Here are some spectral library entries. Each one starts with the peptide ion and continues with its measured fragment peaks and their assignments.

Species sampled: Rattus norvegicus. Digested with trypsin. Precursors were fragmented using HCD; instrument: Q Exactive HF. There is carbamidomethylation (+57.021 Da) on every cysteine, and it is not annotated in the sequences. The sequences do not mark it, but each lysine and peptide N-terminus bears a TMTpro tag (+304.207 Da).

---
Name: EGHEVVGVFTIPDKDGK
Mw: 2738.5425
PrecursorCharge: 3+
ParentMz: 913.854
mz_values: [175.1191, 230.1701, 233.1801, 300.6746, 305.2141, 314.6720, 324.1299, 365.1959, 379.1932, 388.2875, 406.2621, 414.7302, 419.2573, 428.7276, 434.2568, 451.3198, 478.2614, 491.2784, 506.7726, 508.3414, 528.3389, 542.3093, 548.3727, 600.3427, 628.3372, 634.3785, 729.3837, 757.3799, 760.4152, 828.4539, 856.4480, 907.4310, 955.5164, 1012.5370, 1065.5021, 1107.6149, 1111.6093, 1112.6270, 1178.5851, 1267.7489]
intensity_values: [10, 43, 12, 10, 34, 21, 8, 11, 100, 12, 9, 18, 8, 54, 35, 23, 16, 16, 64, 32, 9, 9, 26, 11, 22, 19, 9, 50, 16, 9, 34, 10, 19, 14, 10, 11, 14, 12, 9, 28]
ann: [null, null, null, null, "intact tag", "b3(2+)", "internal-GHE", null, "b4(2+)", null, "a1", null, null, "b5(2+)", "b1", "y1", "b6(2+)", "b2", "b7(2+)", "y2", "y4(2+)", null, null, "a3", "b3", "y6(2+)", "a4", "b4", "internal-PDKD", "a5", "b5", null, "b6", "b7", null, "b15-H2O(2+)", "b8", null, null, "y6"]
Est. probability: 99%

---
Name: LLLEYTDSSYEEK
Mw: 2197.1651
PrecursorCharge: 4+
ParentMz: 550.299
mz_values: [120.0810, 136.0757, 177.0909, 217.0818, 223.1075, 230.1701, 247.1075, 265.1181, 281.6795, 286.1030, 293.1129, 304.0291, 305.2141, 341.1741, 359.1848, 369.1692, 377.1954, 387.1797, 388.2876, 390.3030, 397.1641, 405.1903, 415.1746, 418.2981, 423.2010, 433.1853, 451.1959, 451.3195, 461.1799, 470.1718, 479.1907, 497.2014, 531.3823, 562.3512, 580.3621, 604.3622, 644.4664, 709.4044, 773.5089, 824.4467]
intensity_values: [22, 98, 11, 7, 5, 11, 8, 10, 5, 5, 6, 6, 18, 7, 13, 22, 12, 100, 4, 11, 14, 72, 68, 44, 22, 77, 43, 43, 6, 11, 97, 5, 53, 7, 19, 8, 22, 7, 32, 6]
ann: [null, "imm. Y", null, null, null, null, null, null, "y2-H2O(2+)", null, null, null, "intact tag", null, null, null, null, null, null, "a1", null, null, null, "b1", null, null, null, "y1", null, null, null, null, "b2", "y2-H2O", "y2", null, "b3", "y3", "b4", null]
Est. probability: 99%